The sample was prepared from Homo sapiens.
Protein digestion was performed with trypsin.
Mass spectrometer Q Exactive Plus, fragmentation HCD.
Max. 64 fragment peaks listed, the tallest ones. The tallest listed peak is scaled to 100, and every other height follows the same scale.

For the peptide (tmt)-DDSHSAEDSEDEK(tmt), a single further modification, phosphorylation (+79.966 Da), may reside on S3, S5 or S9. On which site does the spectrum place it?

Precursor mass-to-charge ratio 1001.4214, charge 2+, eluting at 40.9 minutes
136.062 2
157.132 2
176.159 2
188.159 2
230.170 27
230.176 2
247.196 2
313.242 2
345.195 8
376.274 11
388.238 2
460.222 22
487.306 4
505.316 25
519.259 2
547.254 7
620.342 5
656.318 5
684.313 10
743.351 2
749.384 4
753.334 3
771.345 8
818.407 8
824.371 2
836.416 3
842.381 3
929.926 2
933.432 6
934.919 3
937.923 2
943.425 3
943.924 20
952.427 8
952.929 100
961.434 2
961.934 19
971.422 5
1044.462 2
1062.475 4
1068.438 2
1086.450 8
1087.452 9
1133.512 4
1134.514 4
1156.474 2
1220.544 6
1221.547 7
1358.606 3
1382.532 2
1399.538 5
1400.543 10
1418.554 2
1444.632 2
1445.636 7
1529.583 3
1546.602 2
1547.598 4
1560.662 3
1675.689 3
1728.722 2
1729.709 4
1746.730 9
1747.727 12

Ion(s) b(5) at 771.345, b(7) at 971.422 and b(8) at 1086.450: match for S9, no match for S5. Putting the modification on S9 matches b(4) at 684.313, b(5) at 771.345 and b(8) at 1086.450; putting it on S3 does not. It is on S9, making the peptide (tmt)-DDSHSAEDS(ph)EDEK(tmt).

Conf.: firm
Matched peaks:
376.274,y(1)
505.316,y(2)
620.342,y(3)
749.384,y(4)
345.195,b(1)
460.222,b(2)
547.254,b(3)
684.313,b(4)
771.345,b(5)
842.381,b(6)
971.422,b(7)
1086.450,b(8)
487.306,y(2)-18
818.407,y(5)-98
933.432,y(6)-98
1062.475,y(7)-98
1133.512,y(8)-98
1220.544,y(9)-98
1444.632,y(11)-98
753.334,b(5)-18
824.371,b(6)-18
1068.438,b(8)-18
1399.538,b(11)-98
519.259,a(3)
656.318,a(4)
743.351,a(5)
943.425,a(7)
952.427,prec-98^2
230.170,whole tag
1087.452,b(8) isotope
1134.514,y(8)-98 isotope
1221.547,y(9)-98 isotope